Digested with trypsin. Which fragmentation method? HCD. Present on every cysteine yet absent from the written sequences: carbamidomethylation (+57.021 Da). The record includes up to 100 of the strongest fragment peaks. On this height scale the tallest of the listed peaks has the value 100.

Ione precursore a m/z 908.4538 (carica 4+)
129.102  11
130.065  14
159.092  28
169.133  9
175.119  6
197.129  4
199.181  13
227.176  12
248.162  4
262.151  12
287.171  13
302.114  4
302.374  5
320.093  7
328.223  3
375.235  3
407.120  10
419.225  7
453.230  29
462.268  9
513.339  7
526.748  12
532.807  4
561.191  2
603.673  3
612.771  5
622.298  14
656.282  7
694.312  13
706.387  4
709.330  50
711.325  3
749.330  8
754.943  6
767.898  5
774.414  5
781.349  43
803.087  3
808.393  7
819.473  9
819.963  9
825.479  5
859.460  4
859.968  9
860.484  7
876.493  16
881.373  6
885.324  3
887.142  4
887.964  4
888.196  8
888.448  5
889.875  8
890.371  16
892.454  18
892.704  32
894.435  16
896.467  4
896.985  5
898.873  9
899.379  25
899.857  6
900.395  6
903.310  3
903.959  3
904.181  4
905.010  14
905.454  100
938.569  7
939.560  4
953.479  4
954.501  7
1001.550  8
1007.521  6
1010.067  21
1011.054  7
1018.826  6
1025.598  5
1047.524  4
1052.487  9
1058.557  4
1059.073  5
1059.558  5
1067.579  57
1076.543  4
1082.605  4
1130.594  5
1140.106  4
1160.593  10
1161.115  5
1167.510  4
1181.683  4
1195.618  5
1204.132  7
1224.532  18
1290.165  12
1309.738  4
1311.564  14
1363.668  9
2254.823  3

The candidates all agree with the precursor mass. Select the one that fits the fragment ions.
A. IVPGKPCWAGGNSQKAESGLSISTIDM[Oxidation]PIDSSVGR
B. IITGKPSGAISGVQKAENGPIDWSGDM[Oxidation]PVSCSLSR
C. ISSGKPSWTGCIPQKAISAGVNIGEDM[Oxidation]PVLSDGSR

Candidate B. b and y ions matched to peaks: 1 for A, 37 for B and 2 for C.

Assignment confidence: 0.99
Annotated peaks:
W immonium 159.09
int(PV-CO) 169.13
y1 175.12
int(PV) 197.13
a2 199.18
b2 227.18
y2 262.15
int(TGK) 287.17
int(DW) 302.11
int(GDM[Oxidation]) 320.09
b3 328.22
y3 375.24
y8(2+) 453.23
y4 462.27
b5 513.34
y9(2+) 526.75
b12-H2O(2+) 532.81
b19(3+) 603.67
y11(2+) 612.77
y5 622.30
y12(2+) 656.28
y6 709.33
y13(2+) 749.33
b16(2+) 754.94
b24(3+) 803.09
y7 808.39
b17(2+) 819.47
b9 825.48
b18(2+) 876.49
p-CH4SO(4+) 892.45
p-CH4SO(4+)+i 892.70
p-H2O(4+) 903.96
p-NH3(4+) 904.18
b19(2+) 905.01
y8 905.45
b10 938.57
b21-NH3(2+) 1001.55
b21(2+) 1010.07
b11 1025.60
y9 1052.49
b22-H2O(2+) 1058.56
b22-NH3(2+) 1059.07
b22(2+) 1067.58
b12 1082.61
y10 1167.51
b13 1181.68
b24-NH3(2+) 1195.62
b24(2+) 1204.13
y11 1224.53
b26(2+) 1290.17
b14 1309.74
y12 1311.56
b27(2+) 1363.67